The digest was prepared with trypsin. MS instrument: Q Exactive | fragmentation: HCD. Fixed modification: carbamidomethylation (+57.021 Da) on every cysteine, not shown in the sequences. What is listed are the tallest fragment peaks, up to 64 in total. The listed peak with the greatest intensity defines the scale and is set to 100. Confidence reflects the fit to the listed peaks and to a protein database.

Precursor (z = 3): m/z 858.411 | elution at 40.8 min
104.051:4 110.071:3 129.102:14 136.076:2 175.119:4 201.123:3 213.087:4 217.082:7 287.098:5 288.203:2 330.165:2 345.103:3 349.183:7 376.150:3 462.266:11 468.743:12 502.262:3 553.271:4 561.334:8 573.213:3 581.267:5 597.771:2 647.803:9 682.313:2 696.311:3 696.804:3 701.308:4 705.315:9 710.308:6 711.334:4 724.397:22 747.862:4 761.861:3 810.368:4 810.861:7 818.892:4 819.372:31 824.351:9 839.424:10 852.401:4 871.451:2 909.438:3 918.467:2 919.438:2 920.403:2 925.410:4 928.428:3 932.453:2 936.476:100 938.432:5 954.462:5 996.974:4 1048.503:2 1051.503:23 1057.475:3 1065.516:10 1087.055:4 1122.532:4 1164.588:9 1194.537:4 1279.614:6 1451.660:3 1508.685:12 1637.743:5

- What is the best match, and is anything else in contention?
  TDLNHENLKGGDDLDPN[Deamidated]YVLSSR - firm

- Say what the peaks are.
  110.07 (Imm-H); 136.08 (Imm-Y); 175.12 (y1); 201.12 (internal LS); 213.09 (internal DP); 217.08 (b2); 330.17 (b3); 345.10 (internal GGDD); 349.18 (y3); 376.15 (internal PN[Deamidated]Y); 462.27 (y4); 468.74 (y8²⁺); 553.27 (b10-NH3²⁺); 561.33 (y5); 581.27 (b5); 647.80 (b12²⁺); 682.31 (a6); 696.31 (b13-H2O²⁺); 696.80 (b13-NH3²⁺); 705.32 (b13²⁺); 710.31 (b6); 724.40 (y6); 761.86 (b14²⁺); 810.37 (b15-H2O²⁺); 810.86 (b15-NH3²⁺); 818.89 (y15²⁺); 819.37 (b15²⁺); 824.35 (b7); 839.42 (y7); 852.40 (p-H2O³⁺); 918.47 (y8-H2O); 920.40 (b8-NH3); 925.41 (b17²⁺); 932.45 (y17²⁺); 936.48 (y8); 996.97 (y18²⁺); 1048.50 (b9-NH3); 1051.50 (y9); 1164.59 (y10); 1279.61 (y11); 1451.66 (y13); 1508.69 (y14); 1637.74 (b15)

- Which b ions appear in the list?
  b2, b3, b5, b6, b7, b12, b13, b14, b15 and b17.

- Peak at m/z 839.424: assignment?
  The signal at m/z 839.424 corresponds to y7, namely the last 7 residues (NYVLSSR), charge 1+.

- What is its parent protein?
  Creatine kinase M-type (CKM, P06732), residues 108 to 130.

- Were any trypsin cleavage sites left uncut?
  Missed cleavage count: 1; located after K9.